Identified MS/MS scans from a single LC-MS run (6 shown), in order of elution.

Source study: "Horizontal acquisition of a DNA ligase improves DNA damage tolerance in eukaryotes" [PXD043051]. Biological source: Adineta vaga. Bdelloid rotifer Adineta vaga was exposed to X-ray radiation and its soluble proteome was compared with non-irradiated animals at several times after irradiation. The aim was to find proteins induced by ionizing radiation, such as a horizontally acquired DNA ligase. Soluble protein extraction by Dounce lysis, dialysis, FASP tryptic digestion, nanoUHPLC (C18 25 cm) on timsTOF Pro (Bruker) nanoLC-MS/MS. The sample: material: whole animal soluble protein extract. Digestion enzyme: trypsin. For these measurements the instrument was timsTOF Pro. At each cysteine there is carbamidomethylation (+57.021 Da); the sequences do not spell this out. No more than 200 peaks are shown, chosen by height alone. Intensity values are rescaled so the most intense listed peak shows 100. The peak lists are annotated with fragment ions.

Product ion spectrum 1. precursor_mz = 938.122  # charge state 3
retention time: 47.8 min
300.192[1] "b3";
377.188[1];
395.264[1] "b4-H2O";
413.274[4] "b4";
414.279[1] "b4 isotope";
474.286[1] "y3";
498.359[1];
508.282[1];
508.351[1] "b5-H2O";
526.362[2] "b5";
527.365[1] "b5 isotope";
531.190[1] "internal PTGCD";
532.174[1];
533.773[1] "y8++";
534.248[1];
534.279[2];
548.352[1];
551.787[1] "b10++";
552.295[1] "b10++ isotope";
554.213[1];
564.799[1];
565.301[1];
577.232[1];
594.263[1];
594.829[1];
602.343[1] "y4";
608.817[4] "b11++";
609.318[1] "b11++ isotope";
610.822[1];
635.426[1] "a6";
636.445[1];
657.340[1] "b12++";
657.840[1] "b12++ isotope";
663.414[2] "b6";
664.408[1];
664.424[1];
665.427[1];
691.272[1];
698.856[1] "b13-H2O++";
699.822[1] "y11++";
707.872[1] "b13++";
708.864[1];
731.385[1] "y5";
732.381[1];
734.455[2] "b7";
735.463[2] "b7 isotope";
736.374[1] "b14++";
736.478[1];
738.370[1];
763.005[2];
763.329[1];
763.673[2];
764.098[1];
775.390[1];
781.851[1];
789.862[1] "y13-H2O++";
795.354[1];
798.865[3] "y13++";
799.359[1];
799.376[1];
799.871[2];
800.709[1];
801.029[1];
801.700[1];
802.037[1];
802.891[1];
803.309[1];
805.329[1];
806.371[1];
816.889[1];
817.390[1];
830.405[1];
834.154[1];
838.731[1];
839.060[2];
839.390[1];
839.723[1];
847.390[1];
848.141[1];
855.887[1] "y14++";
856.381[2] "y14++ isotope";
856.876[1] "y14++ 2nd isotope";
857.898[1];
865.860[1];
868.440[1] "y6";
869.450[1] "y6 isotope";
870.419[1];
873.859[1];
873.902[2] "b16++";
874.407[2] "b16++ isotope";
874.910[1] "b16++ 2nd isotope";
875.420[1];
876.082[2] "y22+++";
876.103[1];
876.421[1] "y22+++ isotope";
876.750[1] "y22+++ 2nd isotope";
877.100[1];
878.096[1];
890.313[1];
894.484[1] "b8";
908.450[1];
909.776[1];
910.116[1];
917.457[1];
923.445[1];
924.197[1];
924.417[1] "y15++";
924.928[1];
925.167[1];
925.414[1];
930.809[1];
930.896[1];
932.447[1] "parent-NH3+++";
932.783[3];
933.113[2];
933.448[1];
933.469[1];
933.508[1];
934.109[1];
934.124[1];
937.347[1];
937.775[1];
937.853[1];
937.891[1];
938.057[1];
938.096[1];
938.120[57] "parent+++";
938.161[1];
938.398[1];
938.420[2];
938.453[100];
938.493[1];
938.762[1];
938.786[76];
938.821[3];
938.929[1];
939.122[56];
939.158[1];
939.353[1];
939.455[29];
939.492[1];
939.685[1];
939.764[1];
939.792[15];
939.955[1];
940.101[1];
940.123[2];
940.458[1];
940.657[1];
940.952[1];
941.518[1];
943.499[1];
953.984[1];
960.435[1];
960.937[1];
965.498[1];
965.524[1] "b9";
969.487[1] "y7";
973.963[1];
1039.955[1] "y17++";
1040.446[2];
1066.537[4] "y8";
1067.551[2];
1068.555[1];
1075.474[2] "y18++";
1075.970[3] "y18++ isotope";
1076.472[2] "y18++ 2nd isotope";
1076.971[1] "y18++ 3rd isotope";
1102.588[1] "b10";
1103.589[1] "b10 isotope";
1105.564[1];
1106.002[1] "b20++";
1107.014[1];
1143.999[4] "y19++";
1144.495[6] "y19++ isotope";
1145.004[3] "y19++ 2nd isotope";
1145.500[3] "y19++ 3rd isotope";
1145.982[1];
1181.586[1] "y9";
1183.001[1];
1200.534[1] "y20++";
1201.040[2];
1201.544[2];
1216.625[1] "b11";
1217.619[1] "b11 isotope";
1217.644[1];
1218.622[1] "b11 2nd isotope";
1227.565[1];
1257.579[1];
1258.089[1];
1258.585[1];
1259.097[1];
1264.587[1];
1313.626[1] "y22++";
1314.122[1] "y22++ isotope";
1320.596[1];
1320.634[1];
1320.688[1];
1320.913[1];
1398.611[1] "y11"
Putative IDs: {"SVIILHACAHNPTGCDPTHEQWIR": "99%"}

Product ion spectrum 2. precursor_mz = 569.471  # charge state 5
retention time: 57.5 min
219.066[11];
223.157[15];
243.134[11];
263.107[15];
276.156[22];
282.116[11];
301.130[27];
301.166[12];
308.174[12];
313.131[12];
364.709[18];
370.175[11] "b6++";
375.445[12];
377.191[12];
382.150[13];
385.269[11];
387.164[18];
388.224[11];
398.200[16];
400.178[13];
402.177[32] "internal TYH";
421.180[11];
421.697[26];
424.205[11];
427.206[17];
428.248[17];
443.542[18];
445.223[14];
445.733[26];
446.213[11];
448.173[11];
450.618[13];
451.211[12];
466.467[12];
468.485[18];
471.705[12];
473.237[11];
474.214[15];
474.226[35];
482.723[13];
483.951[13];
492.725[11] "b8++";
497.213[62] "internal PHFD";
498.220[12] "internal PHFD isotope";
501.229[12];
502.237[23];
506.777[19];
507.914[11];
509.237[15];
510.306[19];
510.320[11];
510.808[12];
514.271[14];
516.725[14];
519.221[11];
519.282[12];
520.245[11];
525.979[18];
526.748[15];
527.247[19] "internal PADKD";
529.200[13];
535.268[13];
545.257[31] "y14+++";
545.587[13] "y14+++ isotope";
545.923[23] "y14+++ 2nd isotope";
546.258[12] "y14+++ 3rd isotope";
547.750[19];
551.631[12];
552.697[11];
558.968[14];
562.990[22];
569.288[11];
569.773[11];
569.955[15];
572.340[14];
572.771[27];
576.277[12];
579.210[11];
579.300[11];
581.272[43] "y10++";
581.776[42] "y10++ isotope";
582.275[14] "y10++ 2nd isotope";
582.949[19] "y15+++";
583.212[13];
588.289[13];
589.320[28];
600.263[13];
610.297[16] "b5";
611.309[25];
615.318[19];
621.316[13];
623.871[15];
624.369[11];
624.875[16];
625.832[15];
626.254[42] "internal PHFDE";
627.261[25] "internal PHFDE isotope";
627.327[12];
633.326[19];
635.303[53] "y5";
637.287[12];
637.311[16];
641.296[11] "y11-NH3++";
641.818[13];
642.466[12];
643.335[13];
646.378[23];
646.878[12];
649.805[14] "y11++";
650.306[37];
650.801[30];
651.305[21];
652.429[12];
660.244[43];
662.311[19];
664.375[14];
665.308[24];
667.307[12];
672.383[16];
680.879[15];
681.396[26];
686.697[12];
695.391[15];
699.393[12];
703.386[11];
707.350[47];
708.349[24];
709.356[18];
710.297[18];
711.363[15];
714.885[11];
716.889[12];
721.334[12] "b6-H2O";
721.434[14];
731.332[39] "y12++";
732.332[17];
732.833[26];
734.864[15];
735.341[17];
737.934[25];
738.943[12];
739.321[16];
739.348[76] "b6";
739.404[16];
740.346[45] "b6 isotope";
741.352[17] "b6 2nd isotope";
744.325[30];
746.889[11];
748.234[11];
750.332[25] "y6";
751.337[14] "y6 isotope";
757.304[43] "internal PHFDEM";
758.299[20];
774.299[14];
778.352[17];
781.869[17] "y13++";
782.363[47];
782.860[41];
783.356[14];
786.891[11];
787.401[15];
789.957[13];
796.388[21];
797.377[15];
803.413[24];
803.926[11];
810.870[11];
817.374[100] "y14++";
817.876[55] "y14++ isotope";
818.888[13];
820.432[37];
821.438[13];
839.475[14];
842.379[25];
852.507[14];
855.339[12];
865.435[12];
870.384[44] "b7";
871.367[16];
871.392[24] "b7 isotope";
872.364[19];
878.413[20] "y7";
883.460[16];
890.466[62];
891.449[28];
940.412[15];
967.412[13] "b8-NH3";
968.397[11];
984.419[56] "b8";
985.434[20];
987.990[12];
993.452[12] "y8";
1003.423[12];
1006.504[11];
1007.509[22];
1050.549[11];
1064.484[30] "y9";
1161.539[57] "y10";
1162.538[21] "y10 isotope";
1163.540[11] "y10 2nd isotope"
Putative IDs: {"IPHFDEMNIIATYHPADKDYGHMK": "99%"}

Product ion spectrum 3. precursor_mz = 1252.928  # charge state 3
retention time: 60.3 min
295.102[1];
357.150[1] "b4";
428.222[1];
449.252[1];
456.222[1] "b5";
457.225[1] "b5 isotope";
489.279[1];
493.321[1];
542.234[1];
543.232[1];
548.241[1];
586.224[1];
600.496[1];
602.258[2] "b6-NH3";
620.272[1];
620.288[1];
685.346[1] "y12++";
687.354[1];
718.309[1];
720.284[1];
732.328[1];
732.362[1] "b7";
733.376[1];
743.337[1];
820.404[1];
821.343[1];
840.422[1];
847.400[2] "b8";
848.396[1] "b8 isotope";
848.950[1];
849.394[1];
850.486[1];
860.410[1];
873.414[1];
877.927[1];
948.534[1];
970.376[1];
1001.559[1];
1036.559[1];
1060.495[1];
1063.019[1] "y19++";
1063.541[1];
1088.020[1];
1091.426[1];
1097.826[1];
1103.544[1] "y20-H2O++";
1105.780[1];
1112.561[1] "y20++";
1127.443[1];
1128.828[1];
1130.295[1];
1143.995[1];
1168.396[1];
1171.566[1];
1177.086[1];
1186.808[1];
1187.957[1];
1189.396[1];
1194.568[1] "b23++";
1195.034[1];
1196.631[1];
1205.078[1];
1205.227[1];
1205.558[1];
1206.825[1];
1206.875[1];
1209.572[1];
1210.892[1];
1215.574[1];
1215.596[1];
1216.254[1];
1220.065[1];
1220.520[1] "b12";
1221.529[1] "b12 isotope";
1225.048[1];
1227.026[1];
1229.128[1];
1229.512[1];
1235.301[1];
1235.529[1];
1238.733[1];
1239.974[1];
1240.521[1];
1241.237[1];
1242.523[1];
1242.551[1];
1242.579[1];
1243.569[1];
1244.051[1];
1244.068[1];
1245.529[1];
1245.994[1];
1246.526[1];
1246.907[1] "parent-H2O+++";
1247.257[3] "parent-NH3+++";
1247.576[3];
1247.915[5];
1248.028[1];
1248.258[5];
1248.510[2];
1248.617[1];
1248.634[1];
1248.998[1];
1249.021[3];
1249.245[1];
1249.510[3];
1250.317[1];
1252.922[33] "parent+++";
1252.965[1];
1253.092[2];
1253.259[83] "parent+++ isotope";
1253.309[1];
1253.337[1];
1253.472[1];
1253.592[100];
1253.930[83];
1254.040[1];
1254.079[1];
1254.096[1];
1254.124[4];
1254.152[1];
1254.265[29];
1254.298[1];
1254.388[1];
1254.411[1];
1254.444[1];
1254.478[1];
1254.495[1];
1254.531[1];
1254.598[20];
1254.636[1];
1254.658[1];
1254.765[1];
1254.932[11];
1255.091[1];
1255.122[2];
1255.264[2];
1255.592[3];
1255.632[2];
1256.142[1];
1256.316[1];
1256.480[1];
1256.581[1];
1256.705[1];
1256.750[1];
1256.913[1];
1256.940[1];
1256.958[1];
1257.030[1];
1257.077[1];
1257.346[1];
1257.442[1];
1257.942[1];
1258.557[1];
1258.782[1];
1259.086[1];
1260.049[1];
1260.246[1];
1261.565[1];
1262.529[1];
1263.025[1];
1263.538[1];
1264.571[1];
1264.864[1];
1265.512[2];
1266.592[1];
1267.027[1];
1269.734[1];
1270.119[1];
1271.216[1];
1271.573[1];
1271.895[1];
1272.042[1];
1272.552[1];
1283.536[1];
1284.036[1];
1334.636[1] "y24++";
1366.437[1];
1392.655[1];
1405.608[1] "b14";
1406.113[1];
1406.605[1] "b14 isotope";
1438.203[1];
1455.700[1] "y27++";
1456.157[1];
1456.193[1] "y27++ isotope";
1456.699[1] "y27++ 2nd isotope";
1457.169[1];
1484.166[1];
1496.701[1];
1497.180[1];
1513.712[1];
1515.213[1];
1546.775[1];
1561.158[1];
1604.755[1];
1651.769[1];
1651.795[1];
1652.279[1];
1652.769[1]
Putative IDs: {"NGGQVYLDGANMNAQVGLCRPGDYGSDVSHLNLHK": "90%"}

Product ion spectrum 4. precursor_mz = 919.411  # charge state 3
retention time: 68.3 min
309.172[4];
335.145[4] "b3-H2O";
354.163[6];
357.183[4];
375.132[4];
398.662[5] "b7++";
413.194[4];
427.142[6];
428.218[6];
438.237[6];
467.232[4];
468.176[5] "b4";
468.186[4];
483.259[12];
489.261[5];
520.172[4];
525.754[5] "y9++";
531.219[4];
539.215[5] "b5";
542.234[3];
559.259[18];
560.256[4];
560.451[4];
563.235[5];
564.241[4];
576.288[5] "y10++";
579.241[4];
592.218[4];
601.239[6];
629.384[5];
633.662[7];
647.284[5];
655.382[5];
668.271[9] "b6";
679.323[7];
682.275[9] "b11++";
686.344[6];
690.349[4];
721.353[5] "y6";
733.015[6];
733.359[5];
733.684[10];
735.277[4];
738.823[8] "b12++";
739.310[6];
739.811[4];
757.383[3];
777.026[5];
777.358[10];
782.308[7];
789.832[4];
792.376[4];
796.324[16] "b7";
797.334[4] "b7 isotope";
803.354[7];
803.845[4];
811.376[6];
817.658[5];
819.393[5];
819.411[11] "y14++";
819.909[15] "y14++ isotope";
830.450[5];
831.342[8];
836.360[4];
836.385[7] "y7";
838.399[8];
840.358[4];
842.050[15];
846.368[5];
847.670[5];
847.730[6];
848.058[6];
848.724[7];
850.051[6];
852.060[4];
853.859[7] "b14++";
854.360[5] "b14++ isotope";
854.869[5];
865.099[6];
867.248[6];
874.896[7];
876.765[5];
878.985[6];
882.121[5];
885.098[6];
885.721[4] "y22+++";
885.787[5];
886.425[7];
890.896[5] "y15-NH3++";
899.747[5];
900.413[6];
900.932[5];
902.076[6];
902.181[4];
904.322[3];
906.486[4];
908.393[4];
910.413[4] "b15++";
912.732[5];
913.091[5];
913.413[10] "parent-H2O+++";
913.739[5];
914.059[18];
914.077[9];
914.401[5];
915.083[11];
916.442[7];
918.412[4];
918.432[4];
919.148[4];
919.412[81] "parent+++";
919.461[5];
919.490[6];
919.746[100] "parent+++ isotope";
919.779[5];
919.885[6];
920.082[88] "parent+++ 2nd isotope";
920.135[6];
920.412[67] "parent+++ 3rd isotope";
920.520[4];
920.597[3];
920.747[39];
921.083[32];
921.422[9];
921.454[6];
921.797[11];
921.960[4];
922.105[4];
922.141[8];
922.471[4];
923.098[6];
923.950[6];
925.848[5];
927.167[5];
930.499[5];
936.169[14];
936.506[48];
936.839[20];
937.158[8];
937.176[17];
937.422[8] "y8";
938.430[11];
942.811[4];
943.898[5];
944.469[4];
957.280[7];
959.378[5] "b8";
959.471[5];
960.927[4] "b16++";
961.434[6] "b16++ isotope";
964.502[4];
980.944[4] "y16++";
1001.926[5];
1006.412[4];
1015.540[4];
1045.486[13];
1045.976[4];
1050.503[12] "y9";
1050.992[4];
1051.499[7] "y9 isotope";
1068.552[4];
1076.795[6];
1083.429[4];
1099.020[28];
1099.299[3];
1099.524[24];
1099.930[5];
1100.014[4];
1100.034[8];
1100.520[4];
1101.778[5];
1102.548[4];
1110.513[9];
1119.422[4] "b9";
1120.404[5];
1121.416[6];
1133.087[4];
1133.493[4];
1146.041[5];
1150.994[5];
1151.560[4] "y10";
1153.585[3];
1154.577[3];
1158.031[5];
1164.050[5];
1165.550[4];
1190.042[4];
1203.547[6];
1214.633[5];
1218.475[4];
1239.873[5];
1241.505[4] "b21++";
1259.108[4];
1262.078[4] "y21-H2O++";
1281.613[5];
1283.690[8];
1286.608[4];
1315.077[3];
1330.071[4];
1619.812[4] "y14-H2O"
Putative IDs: {"TNHDAEQYCPFLETLTDAEMDKK": "99%"}

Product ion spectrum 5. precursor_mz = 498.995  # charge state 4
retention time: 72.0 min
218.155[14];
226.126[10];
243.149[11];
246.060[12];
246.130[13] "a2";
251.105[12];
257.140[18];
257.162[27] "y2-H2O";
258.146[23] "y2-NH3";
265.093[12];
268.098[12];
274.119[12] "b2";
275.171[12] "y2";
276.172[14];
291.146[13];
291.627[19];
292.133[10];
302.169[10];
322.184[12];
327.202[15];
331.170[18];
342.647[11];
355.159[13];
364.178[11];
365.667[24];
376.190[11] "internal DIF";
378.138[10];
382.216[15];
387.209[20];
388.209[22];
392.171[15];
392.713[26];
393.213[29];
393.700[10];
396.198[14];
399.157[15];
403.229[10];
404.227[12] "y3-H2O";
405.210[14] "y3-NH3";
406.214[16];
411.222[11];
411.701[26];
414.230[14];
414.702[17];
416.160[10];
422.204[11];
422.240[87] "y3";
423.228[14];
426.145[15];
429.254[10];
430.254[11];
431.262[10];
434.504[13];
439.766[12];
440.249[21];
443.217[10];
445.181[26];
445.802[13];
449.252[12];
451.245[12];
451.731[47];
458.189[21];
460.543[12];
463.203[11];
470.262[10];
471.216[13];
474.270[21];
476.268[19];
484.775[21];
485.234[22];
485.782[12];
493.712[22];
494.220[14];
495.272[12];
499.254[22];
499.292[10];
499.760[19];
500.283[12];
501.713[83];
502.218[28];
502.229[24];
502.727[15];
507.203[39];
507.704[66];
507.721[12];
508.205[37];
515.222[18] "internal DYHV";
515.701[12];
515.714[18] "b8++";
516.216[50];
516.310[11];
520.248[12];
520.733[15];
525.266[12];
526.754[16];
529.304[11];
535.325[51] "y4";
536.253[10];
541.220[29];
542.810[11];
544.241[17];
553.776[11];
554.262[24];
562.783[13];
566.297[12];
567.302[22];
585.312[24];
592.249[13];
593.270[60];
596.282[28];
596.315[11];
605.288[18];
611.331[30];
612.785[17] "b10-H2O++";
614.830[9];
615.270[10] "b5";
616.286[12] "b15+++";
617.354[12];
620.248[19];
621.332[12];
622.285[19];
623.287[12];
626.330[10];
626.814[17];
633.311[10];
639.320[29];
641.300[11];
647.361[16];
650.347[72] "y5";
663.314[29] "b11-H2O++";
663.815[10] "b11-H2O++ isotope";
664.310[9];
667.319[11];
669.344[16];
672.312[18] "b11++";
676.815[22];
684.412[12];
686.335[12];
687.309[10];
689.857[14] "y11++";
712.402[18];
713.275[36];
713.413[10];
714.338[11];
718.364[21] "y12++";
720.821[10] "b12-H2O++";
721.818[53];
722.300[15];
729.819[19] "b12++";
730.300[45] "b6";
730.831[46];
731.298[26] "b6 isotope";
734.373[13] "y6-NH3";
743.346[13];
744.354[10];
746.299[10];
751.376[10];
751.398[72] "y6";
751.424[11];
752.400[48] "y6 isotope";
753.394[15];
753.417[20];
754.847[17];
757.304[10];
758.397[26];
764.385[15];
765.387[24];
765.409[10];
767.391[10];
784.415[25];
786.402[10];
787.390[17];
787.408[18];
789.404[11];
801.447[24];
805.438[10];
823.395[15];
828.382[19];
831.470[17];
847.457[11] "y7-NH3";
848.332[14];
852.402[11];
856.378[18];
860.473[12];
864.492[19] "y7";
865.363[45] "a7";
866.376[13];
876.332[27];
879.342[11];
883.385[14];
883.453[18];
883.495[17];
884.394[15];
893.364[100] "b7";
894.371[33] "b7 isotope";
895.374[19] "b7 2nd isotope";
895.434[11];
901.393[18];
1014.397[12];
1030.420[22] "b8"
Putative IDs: {"CIFHGDYHVLTDIFQK": "99%"}

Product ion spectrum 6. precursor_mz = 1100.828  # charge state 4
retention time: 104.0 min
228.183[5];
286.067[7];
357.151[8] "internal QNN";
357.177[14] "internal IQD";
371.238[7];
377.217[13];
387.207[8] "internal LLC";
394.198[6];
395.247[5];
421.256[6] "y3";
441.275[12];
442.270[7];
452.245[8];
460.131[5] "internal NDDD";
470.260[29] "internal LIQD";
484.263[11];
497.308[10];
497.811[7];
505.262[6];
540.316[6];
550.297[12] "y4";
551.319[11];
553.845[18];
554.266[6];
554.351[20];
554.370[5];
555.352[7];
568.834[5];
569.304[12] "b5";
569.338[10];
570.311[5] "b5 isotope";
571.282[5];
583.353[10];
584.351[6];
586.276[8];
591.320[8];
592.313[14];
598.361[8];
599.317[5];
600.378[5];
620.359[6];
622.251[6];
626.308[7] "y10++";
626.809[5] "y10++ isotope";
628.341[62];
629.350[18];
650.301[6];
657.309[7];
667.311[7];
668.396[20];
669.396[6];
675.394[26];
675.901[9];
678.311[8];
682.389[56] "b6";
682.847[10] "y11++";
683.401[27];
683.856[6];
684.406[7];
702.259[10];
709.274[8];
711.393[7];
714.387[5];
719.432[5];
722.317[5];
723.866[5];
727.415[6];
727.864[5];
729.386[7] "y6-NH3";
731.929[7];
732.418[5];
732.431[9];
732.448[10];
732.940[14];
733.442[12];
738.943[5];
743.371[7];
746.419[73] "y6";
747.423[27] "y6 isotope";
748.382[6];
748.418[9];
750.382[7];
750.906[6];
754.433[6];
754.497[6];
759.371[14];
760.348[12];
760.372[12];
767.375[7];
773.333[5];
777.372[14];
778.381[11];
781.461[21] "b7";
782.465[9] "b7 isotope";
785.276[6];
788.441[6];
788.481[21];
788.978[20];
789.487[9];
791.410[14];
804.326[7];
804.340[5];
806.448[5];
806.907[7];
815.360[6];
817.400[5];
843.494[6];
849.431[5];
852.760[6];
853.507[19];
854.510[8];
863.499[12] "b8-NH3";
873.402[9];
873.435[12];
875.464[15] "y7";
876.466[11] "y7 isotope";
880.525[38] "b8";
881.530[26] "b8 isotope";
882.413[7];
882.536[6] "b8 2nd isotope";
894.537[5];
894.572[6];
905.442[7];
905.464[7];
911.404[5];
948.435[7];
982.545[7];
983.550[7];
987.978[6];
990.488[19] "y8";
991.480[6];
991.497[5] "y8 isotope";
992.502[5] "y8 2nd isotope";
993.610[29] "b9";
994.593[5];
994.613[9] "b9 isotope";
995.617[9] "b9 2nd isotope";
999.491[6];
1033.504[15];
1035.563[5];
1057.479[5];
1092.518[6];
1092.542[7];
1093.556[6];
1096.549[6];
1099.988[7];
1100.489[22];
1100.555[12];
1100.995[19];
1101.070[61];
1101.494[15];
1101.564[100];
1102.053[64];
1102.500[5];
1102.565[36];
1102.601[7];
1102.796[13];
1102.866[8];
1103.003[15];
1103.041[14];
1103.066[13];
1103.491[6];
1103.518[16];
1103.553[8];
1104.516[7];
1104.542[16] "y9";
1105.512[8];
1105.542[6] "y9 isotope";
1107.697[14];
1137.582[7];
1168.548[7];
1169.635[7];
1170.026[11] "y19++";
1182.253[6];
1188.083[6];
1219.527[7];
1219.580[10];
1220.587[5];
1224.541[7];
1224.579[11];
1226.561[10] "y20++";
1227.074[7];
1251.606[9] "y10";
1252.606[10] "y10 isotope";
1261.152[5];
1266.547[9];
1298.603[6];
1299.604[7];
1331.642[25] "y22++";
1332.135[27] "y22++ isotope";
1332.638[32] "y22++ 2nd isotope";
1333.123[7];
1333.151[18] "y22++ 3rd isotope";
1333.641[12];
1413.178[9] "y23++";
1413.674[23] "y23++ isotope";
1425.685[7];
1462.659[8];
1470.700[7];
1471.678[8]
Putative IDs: {"IVQNNIVVLIQDIIYPLLCINDDDIELFNDEPVEFVR": "90%"}